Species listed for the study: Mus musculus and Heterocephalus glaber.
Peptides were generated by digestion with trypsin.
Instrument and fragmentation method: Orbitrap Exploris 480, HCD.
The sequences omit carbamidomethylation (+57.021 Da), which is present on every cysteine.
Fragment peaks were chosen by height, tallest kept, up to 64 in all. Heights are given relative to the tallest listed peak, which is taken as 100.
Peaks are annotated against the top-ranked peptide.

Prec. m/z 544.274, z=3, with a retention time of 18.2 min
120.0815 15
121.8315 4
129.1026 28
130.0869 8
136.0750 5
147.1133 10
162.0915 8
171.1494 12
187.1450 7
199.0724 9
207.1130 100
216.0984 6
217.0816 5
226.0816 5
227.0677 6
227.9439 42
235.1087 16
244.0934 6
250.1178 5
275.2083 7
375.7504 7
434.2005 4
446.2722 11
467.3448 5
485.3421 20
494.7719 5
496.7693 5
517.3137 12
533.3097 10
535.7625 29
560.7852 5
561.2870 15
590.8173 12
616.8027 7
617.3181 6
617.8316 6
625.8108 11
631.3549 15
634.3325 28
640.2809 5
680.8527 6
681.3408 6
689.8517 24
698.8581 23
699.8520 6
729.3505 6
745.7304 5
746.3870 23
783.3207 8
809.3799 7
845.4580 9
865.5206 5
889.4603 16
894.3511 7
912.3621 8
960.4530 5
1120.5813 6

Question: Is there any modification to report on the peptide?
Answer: No, nothing to report.

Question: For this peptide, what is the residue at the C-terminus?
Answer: Lysine [K].

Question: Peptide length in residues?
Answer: It has 14 residues.

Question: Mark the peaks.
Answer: 207.1130 a2, 634.3325 y11++, 129.1026 y1-H2O, 689.8517 y12-H2O++, 698.8581 y12++, 485.3421 y4, 235.1087 b2, 120.0815 immonium F, 590.8173 y10++, 625.8108 y11-NH3++, 147.1133 y1, 533.3097 y9++, 199.0724 internal-ES-H2O, 130.0869 y1-NH3, 375.7504 y6++, 275.2083 y2, 865.5206 y7, 217.0816 internal-ES

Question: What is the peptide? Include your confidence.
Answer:
1. SFESDAEDHKPLKK - high

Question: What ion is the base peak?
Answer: m/z 207.1130: a2, the first 2 residues (SF), charge 1+, minus CO.